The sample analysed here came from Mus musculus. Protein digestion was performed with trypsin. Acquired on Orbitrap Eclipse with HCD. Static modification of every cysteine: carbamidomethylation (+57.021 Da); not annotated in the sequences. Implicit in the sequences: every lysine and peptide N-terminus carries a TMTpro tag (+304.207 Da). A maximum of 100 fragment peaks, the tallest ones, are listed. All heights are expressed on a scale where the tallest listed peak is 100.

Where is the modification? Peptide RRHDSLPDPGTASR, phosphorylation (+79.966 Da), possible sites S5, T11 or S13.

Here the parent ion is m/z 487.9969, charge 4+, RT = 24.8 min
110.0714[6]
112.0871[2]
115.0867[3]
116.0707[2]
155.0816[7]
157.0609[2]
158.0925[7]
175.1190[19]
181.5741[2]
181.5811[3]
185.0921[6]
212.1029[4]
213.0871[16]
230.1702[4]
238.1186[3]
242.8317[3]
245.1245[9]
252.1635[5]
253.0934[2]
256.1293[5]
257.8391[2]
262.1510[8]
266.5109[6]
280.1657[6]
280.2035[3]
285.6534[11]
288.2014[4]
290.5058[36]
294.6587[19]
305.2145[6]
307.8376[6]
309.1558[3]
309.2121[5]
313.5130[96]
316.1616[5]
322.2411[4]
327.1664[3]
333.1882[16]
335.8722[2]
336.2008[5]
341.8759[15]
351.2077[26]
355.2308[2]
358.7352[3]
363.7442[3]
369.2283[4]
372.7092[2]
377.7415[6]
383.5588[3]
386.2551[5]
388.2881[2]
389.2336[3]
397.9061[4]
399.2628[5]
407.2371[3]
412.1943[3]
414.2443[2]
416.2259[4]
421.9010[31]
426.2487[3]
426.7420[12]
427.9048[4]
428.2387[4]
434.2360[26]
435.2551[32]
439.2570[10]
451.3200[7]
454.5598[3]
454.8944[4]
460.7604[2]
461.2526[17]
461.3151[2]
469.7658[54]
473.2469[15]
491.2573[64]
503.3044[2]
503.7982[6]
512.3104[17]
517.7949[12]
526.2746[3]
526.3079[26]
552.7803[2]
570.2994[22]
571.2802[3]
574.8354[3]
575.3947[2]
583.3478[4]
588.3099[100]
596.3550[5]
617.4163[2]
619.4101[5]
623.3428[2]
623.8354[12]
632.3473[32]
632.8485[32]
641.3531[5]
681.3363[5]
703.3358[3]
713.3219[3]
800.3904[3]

The ions y4 at 434.2360, y5 at 491.2573 and y6 at 588.3099 fit S5 and not T11. ion(s): y4 at 434.2360, y5 at 491.2573 and y6 at 588.3099 | fits: S5 | does not fit: S13. The site turns out to be S5: RRHDS(ph)LPDPGTASR.

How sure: 99%
Matched peaks:
175.1190,y1
262.1510,y2
333.1882,y3
434.2360,y4
491.2573,y5
588.3099,y6
294.6587,y6^2+
703.3358,y7
800.3904,y8
461.3151,b1
617.4163,b2
309.2121,b2^2+
377.7415,b3^2+
252.1635,b3^3+
435.2551,b4^2+
290.5058,b4^3+
681.3363,b8^2+
454.5598,b8^3+
158.0925,y1-NH3
245.1245,y2-NH3
316.1616,y3-NH3
416.2259,y4-H2O
473.2469,y5-H2O
570.2994,y6-H2O
571.2802,y6-NH3
285.6534,y6-H2O^2+
369.2283,b3-NH3^2+
426.2487,b4-H2O^2+
426.7420,b4-NH3^2+
469.7658,b5-H3PO4^2+
526.3079,b6-H3PO4^2+
574.8354,b7-H3PO4^2+
632.3473,b8-H3PO4^2+
155.0816,int PG
185.0921,int PD-CO
213.0871,int PD
238.1186,int PGT-H2O
253.0934,int HD
256.1293,int PGT
327.1664,int PGTA
110.0714,imm(H)
112.0871,imm(R-NH3)
305.2145,cleaved tag
454.8944,b8^3+ isotope
632.8485,b8-H3PO4^2+ isotope